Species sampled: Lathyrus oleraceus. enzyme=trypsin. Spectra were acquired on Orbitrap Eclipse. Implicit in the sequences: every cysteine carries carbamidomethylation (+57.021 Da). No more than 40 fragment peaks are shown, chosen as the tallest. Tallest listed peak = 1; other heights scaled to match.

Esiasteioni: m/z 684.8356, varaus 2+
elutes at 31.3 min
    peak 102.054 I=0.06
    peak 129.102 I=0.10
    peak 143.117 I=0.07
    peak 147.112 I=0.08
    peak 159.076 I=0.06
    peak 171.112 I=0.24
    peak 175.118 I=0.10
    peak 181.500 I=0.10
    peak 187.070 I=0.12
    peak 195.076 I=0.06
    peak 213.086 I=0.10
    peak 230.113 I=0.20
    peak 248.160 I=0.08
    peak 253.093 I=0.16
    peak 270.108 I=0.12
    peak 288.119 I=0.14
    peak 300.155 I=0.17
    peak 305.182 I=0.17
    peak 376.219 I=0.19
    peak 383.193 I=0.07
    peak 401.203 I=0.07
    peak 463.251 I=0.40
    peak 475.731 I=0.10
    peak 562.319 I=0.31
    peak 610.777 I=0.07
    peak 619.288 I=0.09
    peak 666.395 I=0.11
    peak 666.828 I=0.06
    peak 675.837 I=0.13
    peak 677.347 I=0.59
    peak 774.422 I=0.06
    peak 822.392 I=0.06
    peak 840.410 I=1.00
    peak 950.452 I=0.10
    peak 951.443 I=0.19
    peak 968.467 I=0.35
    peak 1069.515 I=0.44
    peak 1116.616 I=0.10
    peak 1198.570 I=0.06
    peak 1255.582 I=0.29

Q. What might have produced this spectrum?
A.
1. IGETQYDVSAGTK (firm, 99%)

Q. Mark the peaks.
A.
147.11,y1
248.16,y2
305.18,y3
376.22,y4
463.25,y5
562.32,y6
677.35,y7
840.41,y8
968.47,y9
1069.52,y10
1255.58,y12
171.11,b2
300.16,b3
401.20,b4
129.10,y1-H2O
822.39,y8-H2O
950.45,y9-H2O
951.44,y9-NH3
475.73,y9-H2O 2+
619.29,y12-H2O 2+
383.19,b4-H2O
143.12,a2
159.08,internal SA
187.07,internal GE
230.11,internal TQ
270.11,internal GET-H2O
288.12,internal GET
102.05,imm(E)